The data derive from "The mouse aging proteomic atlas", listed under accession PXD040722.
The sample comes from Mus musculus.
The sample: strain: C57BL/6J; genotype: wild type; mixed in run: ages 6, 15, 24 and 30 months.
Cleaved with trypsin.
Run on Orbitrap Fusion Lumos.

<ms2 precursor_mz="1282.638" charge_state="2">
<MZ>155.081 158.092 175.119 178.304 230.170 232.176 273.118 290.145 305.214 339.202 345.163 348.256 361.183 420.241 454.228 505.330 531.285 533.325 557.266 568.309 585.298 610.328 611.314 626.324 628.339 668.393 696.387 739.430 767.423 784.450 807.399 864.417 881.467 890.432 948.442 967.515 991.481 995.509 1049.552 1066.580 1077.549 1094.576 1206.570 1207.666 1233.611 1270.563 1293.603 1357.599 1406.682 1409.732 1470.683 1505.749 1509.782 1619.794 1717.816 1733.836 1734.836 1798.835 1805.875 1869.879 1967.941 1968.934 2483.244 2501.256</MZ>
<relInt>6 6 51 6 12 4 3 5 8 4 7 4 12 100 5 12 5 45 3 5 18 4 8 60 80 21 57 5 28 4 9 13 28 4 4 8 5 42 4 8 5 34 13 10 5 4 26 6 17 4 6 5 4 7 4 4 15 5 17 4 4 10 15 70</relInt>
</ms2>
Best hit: [TMTpro]-DLYANNVLSGGTTM[Dioxidation]YPGIADR, probability 0.85
Molecular formula: C104[13C]7H175N27[15N]2O38S | Theoretical neutral mass: 2563.2549 Da | Share of listed intensity explained: 62% | Neutral mass: 2563.261 Da
What each peak is: 175.119: y1; 290.145: y2; 361.183: y3; 531.285: y5; 628.339: y6; 1270.563: y12; 1357.599: y13; 1470.683: y14; 420.241: b1; 533.325: b2; 696.387: b3; 767.423: b4; 881.467: b5; 995.509: b6; 1094.576: b7; 1207.666: b8; 1509.782: b12; 158.092: y1-NH3; 273.118: y2-NH3; 610.328: y6-H2O; 611.314: y6-NH3; 1077.549: b7-NH3; 505.330: a2; 668.393: a3; 739.430: a4; 967.515: a6; 1066.580: a7; 155.081: int. PG; 339.202: int. PGIA; 454.228: int. PGIAD; 305.214: cleaved tag